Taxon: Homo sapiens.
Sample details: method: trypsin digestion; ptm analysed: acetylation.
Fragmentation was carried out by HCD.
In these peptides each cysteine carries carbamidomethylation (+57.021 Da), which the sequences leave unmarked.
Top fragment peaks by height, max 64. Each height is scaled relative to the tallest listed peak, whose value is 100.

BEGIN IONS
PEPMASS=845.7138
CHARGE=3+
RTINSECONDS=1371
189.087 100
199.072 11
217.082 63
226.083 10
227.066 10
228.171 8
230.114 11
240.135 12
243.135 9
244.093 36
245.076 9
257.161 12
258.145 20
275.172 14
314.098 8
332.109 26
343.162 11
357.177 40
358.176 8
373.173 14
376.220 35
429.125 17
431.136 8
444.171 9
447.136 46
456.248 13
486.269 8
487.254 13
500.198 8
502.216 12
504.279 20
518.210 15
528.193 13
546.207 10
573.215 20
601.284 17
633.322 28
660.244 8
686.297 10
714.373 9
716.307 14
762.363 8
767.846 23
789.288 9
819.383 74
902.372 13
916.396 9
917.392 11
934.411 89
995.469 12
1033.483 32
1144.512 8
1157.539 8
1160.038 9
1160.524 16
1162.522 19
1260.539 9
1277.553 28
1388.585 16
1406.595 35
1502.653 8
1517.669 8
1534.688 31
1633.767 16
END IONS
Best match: SEDDVNELVKEDEVDGEEQTQK
Match confidence: near certain
Modified residues: none
Calculated monoisotopic mass: 2534.1144 Da
Mass error: +2.0 ppm
Taxon: Homo sapiens
Observed mass: 2534.120 Da
Peak labels: 275.172 is y2, 376.220 is y3, 504.279 is y4, 633.322 is y5, 762.363 is y6, 819.383 is y7, 934.411 is y8, 1033.483 is y9, 1162.522 is y10, 1277.553 is y11, 1406.595 is y12, 1534.688 is y13, 767.846 is y13++, 1633.767 is y14, 995.469 is y17++, 1160.038 is y20++, 217.082 is b2, 332.109 is b3, 447.136 is b4, 546.207 is b5, 660.244 is b6, 789.288 is b7, 902.372 is b8, 1502.653 is b13, 257.161 is y2-H2O, 258.145 is y2-NH3, 486.269 is y4-H2O, 487.254 is y4-NH3, 373.173 is y6-NH3++, 916.396 is y8-H2O, 917.392 is y8-NH3, 1144.512 is y10-H2O, 1388.585 is y12-H2O, 1517.669 is y13-NH3, 199.072 is b2-H2O, 314.098 is b3-H2O, 429.125 is b4-H2O, 528.193 is b5-H2O, 189.087 is a2, 518.210 is a5, 226.083 is internal NE-H2O, 227.066 is internal ED-H2O, 228.171 is internal VK, 230.114 is internal QT, 243.135 is internal EL, 244.093 is internal NE, 245.076 is internal ED, 343.162 is internal VNE, 357.177 is internal NEL, 444.171 is internal DDVN, 456.248 is internal VNEL, 502.216 is internal KEDE